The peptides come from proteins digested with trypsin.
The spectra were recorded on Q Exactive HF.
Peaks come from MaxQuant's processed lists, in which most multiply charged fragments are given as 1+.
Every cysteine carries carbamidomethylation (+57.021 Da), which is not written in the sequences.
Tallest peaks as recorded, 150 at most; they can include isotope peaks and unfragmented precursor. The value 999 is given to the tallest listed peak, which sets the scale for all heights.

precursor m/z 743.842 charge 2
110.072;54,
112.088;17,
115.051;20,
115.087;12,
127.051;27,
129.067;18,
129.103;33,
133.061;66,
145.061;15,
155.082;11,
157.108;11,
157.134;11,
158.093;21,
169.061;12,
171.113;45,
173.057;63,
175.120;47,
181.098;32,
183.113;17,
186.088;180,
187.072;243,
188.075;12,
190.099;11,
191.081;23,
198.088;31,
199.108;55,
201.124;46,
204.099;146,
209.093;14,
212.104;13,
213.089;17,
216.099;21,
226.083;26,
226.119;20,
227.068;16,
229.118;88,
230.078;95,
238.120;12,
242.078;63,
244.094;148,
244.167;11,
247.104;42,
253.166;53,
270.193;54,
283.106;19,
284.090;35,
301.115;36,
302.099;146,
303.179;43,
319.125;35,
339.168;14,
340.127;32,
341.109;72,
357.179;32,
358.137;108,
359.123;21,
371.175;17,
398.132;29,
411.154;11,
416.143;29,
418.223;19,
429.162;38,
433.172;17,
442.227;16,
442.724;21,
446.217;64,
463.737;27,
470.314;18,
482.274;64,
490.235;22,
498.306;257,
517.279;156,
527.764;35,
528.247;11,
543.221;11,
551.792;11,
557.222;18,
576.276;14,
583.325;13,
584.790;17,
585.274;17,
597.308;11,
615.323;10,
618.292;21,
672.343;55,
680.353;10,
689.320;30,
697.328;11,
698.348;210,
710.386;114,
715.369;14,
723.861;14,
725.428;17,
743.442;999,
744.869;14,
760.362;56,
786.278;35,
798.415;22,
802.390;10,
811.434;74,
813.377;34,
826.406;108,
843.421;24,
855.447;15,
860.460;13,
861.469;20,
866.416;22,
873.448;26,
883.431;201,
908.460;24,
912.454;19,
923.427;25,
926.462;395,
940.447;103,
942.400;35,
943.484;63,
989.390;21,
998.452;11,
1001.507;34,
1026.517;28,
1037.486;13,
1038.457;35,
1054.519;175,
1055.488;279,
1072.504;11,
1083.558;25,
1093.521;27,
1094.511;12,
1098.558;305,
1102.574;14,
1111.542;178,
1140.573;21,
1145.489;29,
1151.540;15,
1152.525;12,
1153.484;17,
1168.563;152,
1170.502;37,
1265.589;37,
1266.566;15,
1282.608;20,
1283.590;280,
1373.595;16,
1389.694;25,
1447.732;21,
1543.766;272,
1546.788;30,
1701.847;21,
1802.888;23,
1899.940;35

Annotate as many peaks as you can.
204.10 = y(2) +QG, 319.13 = y(3) +D, 433.17 = y(5) +GG, 989.39 = y(10), 1145.49 = y(11) +R, 1373.60 = y(13) +DI, 229.12 = b(2) +ID, 498.31 = b(4) +IR, 710.39 = b(6) +PD, 811.43 = b(7) +T, 926.46 = b(8) +D, 463.74 = b(8)^2+, 1054.52 = b(9) +Q, 527.76 = b(9)^2+, 1111.54 = b(10) +G, 1168.56 = b(11) +G, 584.79 = b(11)^2+, 1283.59 = b(12) +D, 186.09 = y(2)-18, 187.07 = y(2)-17, 301.12 = y(3)-18, 302.10 = y(3)-17, 358.14 = y(4)-18, 359.12 = y(4)-17, 416.14 = y(5)-17, 543.22 = y(6)-18, 1037.49 = b(9)-17, 1093.52 = b(10)-18, 1094.51 = b(10)-17, 1151.54 = b(11)-17, 576.28 = b(11)-17^2+, 1265.59 = b(12)-18, 1266.57 = b(12)-17, 697.33 = b(13)-18^2+, 201.12 = a(2), 1140.57 = a(11), 230.08 = GGD internal, 429.16 = PDTD internal, 482.27 = DIRP internal, 557.22 = PDTDQ internal, 112.09 = R-17 immonium, 188.08 = y(2)-17 iso1

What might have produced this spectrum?
IDIRPDTDQGGDQG - 0.99

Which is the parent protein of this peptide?
Transcription termination/antitermination protein NusA (nusA, A0ABY3Z2B0), residues 317 to 330.

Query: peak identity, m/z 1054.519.
For m/z 1054.519, the assignment is b(9): the first 9 residues (IDIRPDTDQ), charge 1+.

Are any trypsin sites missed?
The peptide contains none.

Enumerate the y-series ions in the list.
y2, y3, y5, y10, y11 and y13.